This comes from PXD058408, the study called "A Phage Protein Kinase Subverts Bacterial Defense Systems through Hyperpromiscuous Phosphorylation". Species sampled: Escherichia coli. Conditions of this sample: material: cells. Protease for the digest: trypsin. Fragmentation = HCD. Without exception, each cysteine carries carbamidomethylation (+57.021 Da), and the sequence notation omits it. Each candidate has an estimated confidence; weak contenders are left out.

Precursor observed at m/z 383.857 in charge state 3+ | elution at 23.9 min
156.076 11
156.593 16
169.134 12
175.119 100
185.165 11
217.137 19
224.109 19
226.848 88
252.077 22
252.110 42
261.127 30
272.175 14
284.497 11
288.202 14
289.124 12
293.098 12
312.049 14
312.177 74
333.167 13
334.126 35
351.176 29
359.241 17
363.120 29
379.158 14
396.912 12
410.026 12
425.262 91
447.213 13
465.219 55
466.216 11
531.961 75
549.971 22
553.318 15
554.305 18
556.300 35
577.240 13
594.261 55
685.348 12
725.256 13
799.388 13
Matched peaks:
175.119 y1
425.262 y3
312.177 y2
594.261 b5
465.219 b4
252.110 b2
556.300 y4
351.176 b3
224.109 b4-H2O(2+)
156.593 y2(2+)
333.167 b3-H2O
577.240 b5-NH3
799.388 y6
447.213 b4-H2O
685.348 y5
289.124 b5-NH3(2+)
Possible peptides:
- HNVNEMIHR (99%)
Calculated mass: 1148.5509 Da
Bonds covered: 7 of 8
Source protein: Probable iron export ATP-binding protein FetA (fetA, P77279)
Species: Escherichia coli
Neutral mass: 1148.549 Da
Order taken from the database: H1-N2